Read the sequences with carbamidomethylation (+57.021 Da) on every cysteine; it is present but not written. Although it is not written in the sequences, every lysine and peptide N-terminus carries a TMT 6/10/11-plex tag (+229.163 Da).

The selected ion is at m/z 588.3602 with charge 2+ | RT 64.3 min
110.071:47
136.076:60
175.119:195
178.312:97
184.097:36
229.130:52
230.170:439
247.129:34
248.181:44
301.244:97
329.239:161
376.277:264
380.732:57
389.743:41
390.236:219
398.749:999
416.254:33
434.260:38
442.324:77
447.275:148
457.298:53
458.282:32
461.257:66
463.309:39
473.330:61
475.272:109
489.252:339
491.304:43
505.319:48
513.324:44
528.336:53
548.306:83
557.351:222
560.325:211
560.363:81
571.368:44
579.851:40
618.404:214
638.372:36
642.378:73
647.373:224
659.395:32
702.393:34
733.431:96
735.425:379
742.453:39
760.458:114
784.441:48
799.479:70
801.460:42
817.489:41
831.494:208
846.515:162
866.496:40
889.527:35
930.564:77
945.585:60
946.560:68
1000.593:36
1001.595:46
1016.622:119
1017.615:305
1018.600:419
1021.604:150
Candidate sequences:
1. GFNVIAVAR (0.99)
Mods: only the fixed ones; Theoretical neutral mass: 1174.7025 Da; Mass error: +2.8 ppm; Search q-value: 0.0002; Neutral mass: 1174.706 Da
Peak identities: 175.119 -> y(1)+, 742.453 -> y(7)+, 889.527 -> y(8)+, 434.260 -> b(2)+, 548.306 -> b(3)+, 647.373 -> b(4)+, 760.458 -> b(5)+, 831.494 -> b(6)+, 930.564 -> b(7)+, 1001.595 -> b(8)+, 229.130 -> y(2)-NH3+, 579.851 -> parent-NH3++, 230.170 -> intact tag

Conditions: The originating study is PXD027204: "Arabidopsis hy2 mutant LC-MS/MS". Organism of origin: Arabidopsis thaliana. Sample conditions: strain: Col-4; material: seedlings; genotype: wild type; medium: half-strength Murashige and Skoog, 1% sucrose, agar; fraction: 5. The enzyme used for digestion was trypsin. Mass spectrometer: Orbitrap Fusion Lumos. Fragmentation method: HCD.